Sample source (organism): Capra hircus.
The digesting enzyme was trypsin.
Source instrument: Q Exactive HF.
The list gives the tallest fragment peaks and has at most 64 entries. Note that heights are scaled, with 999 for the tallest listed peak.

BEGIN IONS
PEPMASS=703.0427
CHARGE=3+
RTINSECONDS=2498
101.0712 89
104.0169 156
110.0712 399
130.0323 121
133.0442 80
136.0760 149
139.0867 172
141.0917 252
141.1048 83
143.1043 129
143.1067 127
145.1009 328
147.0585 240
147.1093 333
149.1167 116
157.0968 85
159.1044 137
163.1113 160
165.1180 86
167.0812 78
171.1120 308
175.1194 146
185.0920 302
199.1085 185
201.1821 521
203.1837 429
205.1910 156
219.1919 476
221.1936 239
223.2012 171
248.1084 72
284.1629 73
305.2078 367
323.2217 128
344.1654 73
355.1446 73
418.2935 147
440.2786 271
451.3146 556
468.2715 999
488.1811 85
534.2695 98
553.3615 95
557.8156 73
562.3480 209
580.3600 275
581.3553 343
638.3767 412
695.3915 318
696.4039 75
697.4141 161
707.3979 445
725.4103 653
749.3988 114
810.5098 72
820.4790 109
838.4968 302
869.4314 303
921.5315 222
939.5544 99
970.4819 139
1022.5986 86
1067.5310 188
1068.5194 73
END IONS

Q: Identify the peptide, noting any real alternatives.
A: (itraq8)-YLGSLTTPTC(pam)DEK(itraq8) (90%)

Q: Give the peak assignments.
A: Y immonium 136.0760, internal LG 171.1120, internal TP 199.1085, a(1) 440.2786, y(1) 451.3146, b(1) 468.2715, internal PTC(pam)D 488.1811, y(6)^2 534.2695, a(2) 553.3615, y(2)-H2O 562.3480, y(2) 580.3600, b(2) 581.3553, b(3) 638.3767, y(3) 695.3915, a(4) 697.4141, b(4)-H2O 707.3979, b(4) 725.4103, b(5)-H2O 820.4790, b(5) 838.4968, y(4) 869.4314, b(6)-H2O 921.5315, b(6) 939.5544, y(5) 970.4819, b(7)-H2O 1022.5986, y(6) 1067.5310

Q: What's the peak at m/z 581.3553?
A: Ion b(2) is the peak at m/z 581.3553: the first 2 residues (YL), charge 1+.

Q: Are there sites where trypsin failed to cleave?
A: It has none.

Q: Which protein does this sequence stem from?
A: Carbonic anhydrase 4 (A0A8C2XYC1), residues 214 to 226; the same sequence is also encoded elsewhere (other genes: 2).

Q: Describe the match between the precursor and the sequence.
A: The computed m/z is 703.0449; the error is therefore -3.1 ppm.